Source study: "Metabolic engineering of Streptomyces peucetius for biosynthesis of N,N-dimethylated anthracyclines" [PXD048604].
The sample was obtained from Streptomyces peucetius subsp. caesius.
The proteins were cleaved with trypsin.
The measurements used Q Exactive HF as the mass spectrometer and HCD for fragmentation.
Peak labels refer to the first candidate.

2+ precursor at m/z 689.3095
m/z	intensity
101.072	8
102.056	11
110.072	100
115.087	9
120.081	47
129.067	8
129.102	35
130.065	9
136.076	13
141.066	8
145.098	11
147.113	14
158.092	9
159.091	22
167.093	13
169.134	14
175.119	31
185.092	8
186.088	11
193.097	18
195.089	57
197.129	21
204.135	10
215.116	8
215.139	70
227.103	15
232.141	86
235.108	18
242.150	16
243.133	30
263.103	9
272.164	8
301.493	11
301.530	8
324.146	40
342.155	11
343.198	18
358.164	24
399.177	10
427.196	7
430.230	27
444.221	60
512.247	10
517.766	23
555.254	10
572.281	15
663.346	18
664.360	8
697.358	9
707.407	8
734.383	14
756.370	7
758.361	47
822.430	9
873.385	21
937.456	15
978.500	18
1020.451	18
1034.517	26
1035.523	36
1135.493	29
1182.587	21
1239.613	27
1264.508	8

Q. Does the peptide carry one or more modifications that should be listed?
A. No, none to report.

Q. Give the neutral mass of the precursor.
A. The calculation (m/z − 1.00728) × 2 returns 1376.604 Da.

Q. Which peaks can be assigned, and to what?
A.
y1 175.12
y2 232.14
y4 444.22
y5 572.28
y6 758.36
y7 873.39
y8 1020.45
y9 1135.49
y10 1264.51
b2 243.13
b3 358.16
y1-NH3 158.09
y2-NH3 215.12
y4-NH3 427.20
y5-NH3 555.25
a2 215.14
internal DF-CO 235.11
internal DF 263.10
imm(Q) 101.07
imm(E) 102.06
imm(F) 120.08
imm(W) 159.09

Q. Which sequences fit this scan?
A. LEDFDWQPDGR - firm, 99%

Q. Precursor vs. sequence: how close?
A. The m/z should be 689.3071 in theory, so the error is +3.4 ppm.

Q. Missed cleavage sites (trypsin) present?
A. Zero.